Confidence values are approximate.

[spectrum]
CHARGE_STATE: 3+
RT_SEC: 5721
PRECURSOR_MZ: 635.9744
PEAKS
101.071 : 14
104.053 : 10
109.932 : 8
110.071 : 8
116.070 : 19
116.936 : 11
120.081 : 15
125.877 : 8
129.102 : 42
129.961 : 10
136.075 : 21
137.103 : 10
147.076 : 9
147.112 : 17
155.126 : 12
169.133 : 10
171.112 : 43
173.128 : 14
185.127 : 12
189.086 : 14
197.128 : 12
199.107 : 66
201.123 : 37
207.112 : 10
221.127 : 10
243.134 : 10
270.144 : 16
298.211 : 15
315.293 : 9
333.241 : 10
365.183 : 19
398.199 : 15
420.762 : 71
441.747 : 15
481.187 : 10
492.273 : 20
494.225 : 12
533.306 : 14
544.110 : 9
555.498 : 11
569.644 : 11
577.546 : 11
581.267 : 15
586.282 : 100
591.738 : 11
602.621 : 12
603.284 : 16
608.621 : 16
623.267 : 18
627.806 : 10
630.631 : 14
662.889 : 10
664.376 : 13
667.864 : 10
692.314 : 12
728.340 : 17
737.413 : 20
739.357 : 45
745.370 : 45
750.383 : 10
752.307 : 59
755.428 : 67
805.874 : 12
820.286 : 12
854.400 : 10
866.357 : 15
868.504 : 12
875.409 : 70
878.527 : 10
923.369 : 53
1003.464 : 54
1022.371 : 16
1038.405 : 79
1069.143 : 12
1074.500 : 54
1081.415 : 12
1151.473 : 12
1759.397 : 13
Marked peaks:
immonium M 104.053
y1-18 129.102
y1 147.112
a2 171.112
b2 199.107
y3 365.183
b9^2 492.273
y4 494.225
y5 623.267
b7-18 737.413
y6 752.307
b7 755.428
b15-18^2 805.874
y15^2 854.400
y7 866.357
b8 868.504
y8 923.369
y9 1038.405
y10 1151.473
Call: TPVKLESIDGNEEESMK (confident)
Modified residues: none | Chemical formula: C79H132N20O32S | Theoretical neutral mass: 1904.9037 Da | Precursor error: -1.2 ppm | Source protein: Gem-associated protein 5 (GEMIN5, Q8TEQ6) | Protein's organism: Homo sapiens | Observed mass: 1904.901 Da

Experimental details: The biological source of the sample is Homo sapiens. Sample details: material: cells; strain: 143B.TK- and its rho0 derivative (mixed); method: SILAC labelling, Q Exactive; silac mix: rho0 cells versus parental 143B.TK- cells. Protein digestion was performed with trypsin. Fragmented using HCD.